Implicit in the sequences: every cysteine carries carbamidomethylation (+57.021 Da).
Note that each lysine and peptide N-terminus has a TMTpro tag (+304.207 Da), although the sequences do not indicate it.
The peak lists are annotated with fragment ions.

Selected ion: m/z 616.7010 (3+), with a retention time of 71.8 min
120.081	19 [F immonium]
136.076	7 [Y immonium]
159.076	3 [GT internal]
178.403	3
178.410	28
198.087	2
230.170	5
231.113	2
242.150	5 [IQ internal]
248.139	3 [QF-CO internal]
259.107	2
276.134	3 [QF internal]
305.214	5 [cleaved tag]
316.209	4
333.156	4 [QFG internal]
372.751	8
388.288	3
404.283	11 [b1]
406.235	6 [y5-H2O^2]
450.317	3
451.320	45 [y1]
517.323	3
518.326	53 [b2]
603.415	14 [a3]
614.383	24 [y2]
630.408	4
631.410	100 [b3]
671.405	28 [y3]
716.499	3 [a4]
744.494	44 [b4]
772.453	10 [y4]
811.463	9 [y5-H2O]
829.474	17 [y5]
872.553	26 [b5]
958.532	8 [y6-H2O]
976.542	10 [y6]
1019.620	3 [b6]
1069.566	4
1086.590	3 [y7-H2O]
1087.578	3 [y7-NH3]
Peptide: VNIIQFGTGYK
Assignment confidence: confident, 99%
Precursor mass error: +0.5 ppm
Explained intensity: 87%
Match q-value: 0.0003
Protein: Protein mono-ADP-ribosyltransferase PARP4 (PARP4, Q9UKK3)
Species: Homo sapiens
Order not shown by the fragments: none

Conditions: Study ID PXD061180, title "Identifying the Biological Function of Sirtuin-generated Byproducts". Species sampled: Homo sapiens. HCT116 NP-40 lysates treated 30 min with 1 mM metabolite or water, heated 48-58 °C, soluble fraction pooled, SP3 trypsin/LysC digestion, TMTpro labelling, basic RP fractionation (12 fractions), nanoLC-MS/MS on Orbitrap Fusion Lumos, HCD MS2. The sample: strain: HCT116; material: cell lysate; extract: soluble fraction after 48-58 °C heat gradient; multiplexed treatments: water control, O-acetyl-ADP-ribose, ADP-ribose, nicotinamide, NAD, AMP (1 mM each). The protein sample was treated with trypsin for digestion. MS/MS on Orbitrap Fusion Lumos, fragmentation by HCD.